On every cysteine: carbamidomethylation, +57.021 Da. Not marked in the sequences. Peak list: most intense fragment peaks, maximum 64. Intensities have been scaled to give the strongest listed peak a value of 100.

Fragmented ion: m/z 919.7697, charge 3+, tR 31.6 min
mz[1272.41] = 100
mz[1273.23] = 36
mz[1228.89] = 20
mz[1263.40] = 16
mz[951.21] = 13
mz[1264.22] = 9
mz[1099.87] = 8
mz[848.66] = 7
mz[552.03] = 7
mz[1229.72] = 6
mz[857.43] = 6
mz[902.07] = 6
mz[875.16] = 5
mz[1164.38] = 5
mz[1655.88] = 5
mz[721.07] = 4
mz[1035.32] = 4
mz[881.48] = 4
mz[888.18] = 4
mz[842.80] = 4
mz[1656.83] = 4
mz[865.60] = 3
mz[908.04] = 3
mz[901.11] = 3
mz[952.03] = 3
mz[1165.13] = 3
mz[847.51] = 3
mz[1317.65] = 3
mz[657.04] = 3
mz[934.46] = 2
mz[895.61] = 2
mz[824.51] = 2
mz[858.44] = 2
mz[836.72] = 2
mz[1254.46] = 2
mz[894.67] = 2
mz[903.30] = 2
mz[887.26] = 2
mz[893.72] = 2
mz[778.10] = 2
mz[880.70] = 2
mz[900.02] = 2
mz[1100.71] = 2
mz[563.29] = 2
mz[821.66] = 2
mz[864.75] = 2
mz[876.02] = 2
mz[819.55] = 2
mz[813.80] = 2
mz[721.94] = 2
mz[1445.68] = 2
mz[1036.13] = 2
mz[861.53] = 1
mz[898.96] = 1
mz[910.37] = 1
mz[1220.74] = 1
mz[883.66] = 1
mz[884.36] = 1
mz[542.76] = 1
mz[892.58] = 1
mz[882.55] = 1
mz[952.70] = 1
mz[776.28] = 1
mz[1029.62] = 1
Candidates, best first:
#1 KTMKETQSPAPLQNSSGDPAEEESPV [confident, 99%]
Modifications: none
Formula: C114H185N31O46S
Error: +2.2 ppm
Backbone bonds with an ion: 13 of 25
Protein: Monocarboxylate transporter 1 (Slc16a1, P53987)
Residues: 469-494
Taxon: Rattus norvegicus
Precursor neutral mass: 2756.287 Da
Stretches of unproven order: K1-Q7, P9-A10, P11-L12, S15-G17, P19-A20, P25-V26
Explained peaks: b24^2 = 1272.41; b23^2 = 1228.89; b24-H2O^2 = 1263.40; b18^2 = 951.21; b21^2 = 1099.87; b10^2 = 552.03; y8 = 857.43; b22^2 = 1164.38; y16 = 1655.88; b13^2 = 721.07; b20^2 = 1035.32; y16+i = 1656.83; b7 = 847.51; y13 = 1317.65; b12^2 = 657.04; b8 = 934.46; y8+i = 858.44; b17^2 = 893.72; b14^2 = 778.10

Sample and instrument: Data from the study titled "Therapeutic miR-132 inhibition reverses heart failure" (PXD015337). The origin of the sample is Rattus norvegicus. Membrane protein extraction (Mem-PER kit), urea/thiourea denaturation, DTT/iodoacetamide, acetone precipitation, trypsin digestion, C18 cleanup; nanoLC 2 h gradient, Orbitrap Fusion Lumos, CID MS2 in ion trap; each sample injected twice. The sample: material: neonatal rat cardiomyocytes, membrane protein fraction. Protease for the digest: trypsin. For these measurements the instrument was Orbitrap Fusion Lumos. Fragments were measured at unit resolution, so match them within 0.5 m/z.